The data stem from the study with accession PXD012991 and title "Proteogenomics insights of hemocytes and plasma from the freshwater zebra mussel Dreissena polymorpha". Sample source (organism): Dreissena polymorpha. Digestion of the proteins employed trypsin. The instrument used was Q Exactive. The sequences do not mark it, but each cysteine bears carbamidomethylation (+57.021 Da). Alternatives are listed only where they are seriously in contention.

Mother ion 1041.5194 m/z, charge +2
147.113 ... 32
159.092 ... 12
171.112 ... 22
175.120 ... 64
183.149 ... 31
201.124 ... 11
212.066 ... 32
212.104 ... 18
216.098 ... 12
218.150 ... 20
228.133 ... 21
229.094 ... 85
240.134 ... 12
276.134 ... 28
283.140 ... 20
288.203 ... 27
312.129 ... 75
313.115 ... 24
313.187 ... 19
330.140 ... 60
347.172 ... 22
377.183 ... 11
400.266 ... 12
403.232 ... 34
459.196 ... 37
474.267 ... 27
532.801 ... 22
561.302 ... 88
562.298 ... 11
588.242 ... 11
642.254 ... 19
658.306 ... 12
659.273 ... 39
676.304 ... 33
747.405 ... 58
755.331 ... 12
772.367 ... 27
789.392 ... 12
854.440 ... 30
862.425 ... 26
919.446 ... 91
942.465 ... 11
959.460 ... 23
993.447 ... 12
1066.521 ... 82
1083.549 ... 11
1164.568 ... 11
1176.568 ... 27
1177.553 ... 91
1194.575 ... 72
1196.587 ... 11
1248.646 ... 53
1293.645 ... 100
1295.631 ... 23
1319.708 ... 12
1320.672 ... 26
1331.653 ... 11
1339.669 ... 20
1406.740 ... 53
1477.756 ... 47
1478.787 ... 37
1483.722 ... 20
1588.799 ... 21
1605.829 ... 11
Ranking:
- NNTFQALVQFGDSVSANAAK [99%]
Modifications: none
Molecular formula: C90H140N26O31
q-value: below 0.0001
Residues whose order the peaks leave open: S13-V14, N17-A18
Annotation:
147.113 ... 32 y1
159.092 ... 12 ?
171.112 ... 22 ?
175.120 ... 64 ?
183.149 ... 31 ?
201.124 ... 11 y2-NH3
212.066 ... 32 b2-NH3
212.104 ... 18 ?
216.098 ... 12 int NT
218.150 ... 20 y2
228.133 ... 21 int VQ
229.094 ... 85 b2
240.134 ... 12 ?
276.134 ... 28 int FQ
283.140 ... 20 ?
288.203 ... 27 ?
312.129 ... 75 b3-H2O
313.115 ... 24 b3-NH3
313.187 ... 19 int QAL
330.140 ... 60 b3
347.172 ... 22 int FQA
377.183 ... 11 int TFQ
400.266 ... 12 ?
403.232 ... 34 y4
459.196 ... 37 b4-H2O
474.267 ... 27 y5
532.801 ... 22 ?
561.302 ... 88 y6
562.298 ... 11 ?
588.242 ... 11 b5-NH3
642.254 ... 19 ?
658.306 ... 12 b6-H2O
659.273 ... 39 b6-NH3
676.304 ... 33 b6
747.405 ... 58 y8
755.331 ... 12 ?
772.367 ... 27 b7-NH3
789.392 ... 12 b7
854.440 ... 30 ?
862.425 ... 26 y9
919.446 ... 91 y10
942.465 ... 11 ?
959.460 ... 23 ?
993.447 ... 12 ?
1066.521 ... 82 y11
1083.549 ... 11 ?
1164.568 ... 11 ?
1176.568 ... 27 y12-H2O
1177.553 ... 91 y12-NH3
1194.575 ... 72 y12
1196.587 ... 11 ?
1248.646 ... 53 ?
1293.645 ... 100 y13
1295.631 ... 23 ?
1319.708 ... 12 ?
1320.672 ... 26 ?
1331.653 ... 11 ?
1339.669 ... 20 ?
1406.740 ... 53 y14
1477.756 ... 47 y15
1478.787 ... 37 ?
1483.722 ... 20 ?
1588.799 ... 21 y16-NH3
1605.829 ... 11 y16